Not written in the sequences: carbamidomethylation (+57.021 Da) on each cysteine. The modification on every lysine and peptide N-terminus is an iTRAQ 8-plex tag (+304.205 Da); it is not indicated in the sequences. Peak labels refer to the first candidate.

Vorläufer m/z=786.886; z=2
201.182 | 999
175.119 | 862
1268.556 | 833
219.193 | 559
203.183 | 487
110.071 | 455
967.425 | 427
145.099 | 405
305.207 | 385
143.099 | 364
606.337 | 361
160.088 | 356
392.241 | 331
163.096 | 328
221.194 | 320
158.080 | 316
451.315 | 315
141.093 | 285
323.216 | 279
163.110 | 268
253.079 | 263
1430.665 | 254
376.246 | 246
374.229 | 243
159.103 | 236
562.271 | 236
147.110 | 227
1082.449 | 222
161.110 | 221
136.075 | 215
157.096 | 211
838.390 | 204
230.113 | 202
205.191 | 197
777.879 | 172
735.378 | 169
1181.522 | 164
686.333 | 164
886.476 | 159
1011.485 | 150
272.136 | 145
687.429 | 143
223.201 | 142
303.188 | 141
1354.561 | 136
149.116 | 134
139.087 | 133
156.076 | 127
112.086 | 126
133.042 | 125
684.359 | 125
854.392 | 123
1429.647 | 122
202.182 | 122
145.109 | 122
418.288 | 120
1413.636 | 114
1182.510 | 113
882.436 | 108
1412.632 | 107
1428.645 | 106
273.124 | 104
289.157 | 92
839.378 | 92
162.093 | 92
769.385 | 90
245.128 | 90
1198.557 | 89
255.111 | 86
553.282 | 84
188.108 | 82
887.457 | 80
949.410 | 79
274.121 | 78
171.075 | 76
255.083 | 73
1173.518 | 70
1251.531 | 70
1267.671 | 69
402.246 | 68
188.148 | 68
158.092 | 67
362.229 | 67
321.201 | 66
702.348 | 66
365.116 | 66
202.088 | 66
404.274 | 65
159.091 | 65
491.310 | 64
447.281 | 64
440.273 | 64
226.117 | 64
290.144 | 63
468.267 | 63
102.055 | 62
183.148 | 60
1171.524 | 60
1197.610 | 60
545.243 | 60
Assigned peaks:
175.119 y1 +R
289.157 y2 +N
402.246 y3 +L
562.271 y4 +C
838.390 y6 +FE
967.425 y7 +E
1082.449 y8 +D
1181.522 y9 +V
392.241 b1 +S
491.310 b2 +V
606.337 b3 +D
735.378 b4 +E
882.436 b5 +F
1011.485 b6 +E
1171.524 b7 +C
158.092 y1-17
272.136 y2-17
545.243 y4-17
949.410 y7-18
777.879 precursor-18^2
102.055 E immonium
112.086 R-17 immonium
133.042 C(cam) immonium
Proposed peptide: SVDEFECLNR - 99%
Elemental formula: C59[13C]7H105N18[15N]O23S | Bond coverage: 9 of 9 | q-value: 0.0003 | Precursor neutral mass: 1571.757 Da | Order not shown by the fragments: none

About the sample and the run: The sample analysed here came from Penaeus vannamei. Conditions of this sample: material: hepatopancreas; treatment: white spot syndrome virus infection; time: 12 h post infection. The protease here was trypsin. Data were collected on Q Exactive HF.